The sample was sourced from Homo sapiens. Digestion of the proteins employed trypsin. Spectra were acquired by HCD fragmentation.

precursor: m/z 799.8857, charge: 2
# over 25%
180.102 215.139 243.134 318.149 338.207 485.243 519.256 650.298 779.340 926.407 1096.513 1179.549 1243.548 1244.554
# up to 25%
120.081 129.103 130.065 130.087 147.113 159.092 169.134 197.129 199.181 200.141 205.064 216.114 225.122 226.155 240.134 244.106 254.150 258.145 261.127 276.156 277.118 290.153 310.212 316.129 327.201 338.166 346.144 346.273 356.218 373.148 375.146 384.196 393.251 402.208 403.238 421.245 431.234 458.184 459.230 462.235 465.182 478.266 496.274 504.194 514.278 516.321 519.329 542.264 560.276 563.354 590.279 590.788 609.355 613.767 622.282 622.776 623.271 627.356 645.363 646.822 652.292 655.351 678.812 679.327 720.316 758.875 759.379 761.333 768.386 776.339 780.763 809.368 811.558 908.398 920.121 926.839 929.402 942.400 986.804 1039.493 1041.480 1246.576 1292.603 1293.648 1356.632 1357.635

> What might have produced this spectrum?
ELLM[+15.9949]GIFEMGWEK
Confidence: 0.99

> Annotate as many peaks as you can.
y1 +K 147.113 | y2 +E 276.156 | y3 +W 462.235 | y4 +G 519.256 | y5 +M 650.298 | y6 +E 779.340 | y7 +F 926.407 | y8 +I 1039.493 | y9 +G 1096.513 | y10 +M[+15.9949] 1243.548 | y10²⁺ 622.282 | y11 +L 1356.632 | b2 +EL 243.134 | b3 +L 356.218 | b5 +M[+15.9949]G 560.276 | y1-H2O 129.103 | y1-NH3 130.087 | y2-H2O 258.145 | y6-H2O 761.333 | y7-H2O 908.398 | y10-CH4SO 1179.549 | y10-CH4SO²⁺ 590.279 | y10-NH3²⁺ 613.767 | b2-H2O 225.122 | b3-H2O 338.207 | b4-H2O 485.243 | b5-CH4SO 496.274 | b5-H2O 542.264 | b6-H2O 655.351 | a2 215.139 | int M[+15.9949]G 205.064 | int GW-CO 216.114 | int GW 244.106 | int LM[+15.9949] 261.127 | int FE 277.118 | int WE 316.129 | int LM[+15.9949]G 318.149 | int GWE 373.148 | int MGW 375.146 | int LLM[+15.9949]G 431.234 | int FEMG 465.182 | int EMGW 504.194 | imm F 120.081 | imm W 159.092 | y10 M+1 1244.554 | y11 M+1 1357.635

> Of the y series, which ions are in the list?
y1, y2, y3, y4, y5, y6, y7, y8, y9, y10 and y11.

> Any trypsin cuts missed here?
No missed cleavages.

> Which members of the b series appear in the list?
b2, b3 and b5.